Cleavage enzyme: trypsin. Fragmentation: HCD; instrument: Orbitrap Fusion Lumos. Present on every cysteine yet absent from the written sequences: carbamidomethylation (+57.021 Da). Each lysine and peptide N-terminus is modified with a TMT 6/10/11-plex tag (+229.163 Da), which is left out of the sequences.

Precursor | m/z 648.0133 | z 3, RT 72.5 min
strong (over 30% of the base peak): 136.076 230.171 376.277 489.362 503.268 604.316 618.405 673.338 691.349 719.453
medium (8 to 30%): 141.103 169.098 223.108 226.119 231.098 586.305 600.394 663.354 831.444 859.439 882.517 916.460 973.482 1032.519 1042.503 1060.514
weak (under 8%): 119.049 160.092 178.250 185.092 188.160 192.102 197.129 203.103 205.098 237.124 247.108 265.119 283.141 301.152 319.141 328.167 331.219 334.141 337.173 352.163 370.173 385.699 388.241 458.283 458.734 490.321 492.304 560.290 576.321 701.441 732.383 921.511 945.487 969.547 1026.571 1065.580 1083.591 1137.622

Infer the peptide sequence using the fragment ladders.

Charge 3+ and m/z 648.0133 put the neutral mass of the precursor at 1941.018 Da.

y ladder (C-terminus first), start = water + proton (19.018):
y1 376.277: +357.259 = K(+229.16)
y2 489.362: +113.085 = L/I
y3 618.405: +129.043 = E
y4 719.453: +101.048 = T
y5 882.517: +163.064 = Y
y6 969.547: +87.030 = S
y7 1026.571: +57.024 = G
y8 1083.591: +57.020 = G
Going from the last y ion to the whole peptide (MH+): 858.43 = an unassigned stretch

In the b series, reading runs from the N-terminus and begins at a proton (1.007):
b1 331.219: +330.212 = T with the terminal +229.16
b2 388.241: +57.022 = G
b3 503.268: +115.027 = D
b4 604.316: +101.048 = T
b5 691.349: +87.033 = S
b7 859.439: +168.090 = a gap that could be A + P
b8 916.460: +57.021 = G
b9 973.482: +57.022 = G
b10 1060.514: +87.032 = S

Partial sequence: TGDTS[gap 168.090]GGSYTELK. L is written for L/I.

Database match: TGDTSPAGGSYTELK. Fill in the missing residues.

PA weighs 168.090, for the gap of 168.090.
Calculated mass 1941.010 Da; observed 1941.018 Da.

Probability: 99%
Fragment matches: 136.08 is immonium Y, 141.10 is int. PA-CO, 169.10 is int. PA, 185.09 is int. SP, 203.10 is int. TE-CO, 226.12 is int. PAG, 230.17 is cleaved tag, 231.10 is int. TE, 237.12 is int. YT-CO, 247.11 is int. YT-H2O, 265.12 is int. YT, 283.14 is int. PAGG, 331.22 is b1+, 370.17 is int. PAGGS, 376.28 is y1+, 388.24 is b2+, 489.36 is y2+, 503.27 is b3+, 576.32 is a4+, 586.31 is b4-H2O+, 600.39 is y3-H2O+, 604.32 is b4+, 618.41 is y3+, 663.35 is a5+, 673.34 is b5-H2O+, 691.35 is b5+, 701.44 is y4-H2O+, 719.45 is y4+, 831.44 is a7+, 859.44 is b7+, 882.52 is y5+, 916.46 is b8+, 945.49 is a9+, 969.55 is y6+, 973.48 is b9+, 1026.57 is y7+, 1032.52 is a10+, 1042.50 is b10-H2O+, 1060.51 is b10+, 1065.58 is y8-H2O+, 1083.59 is y8+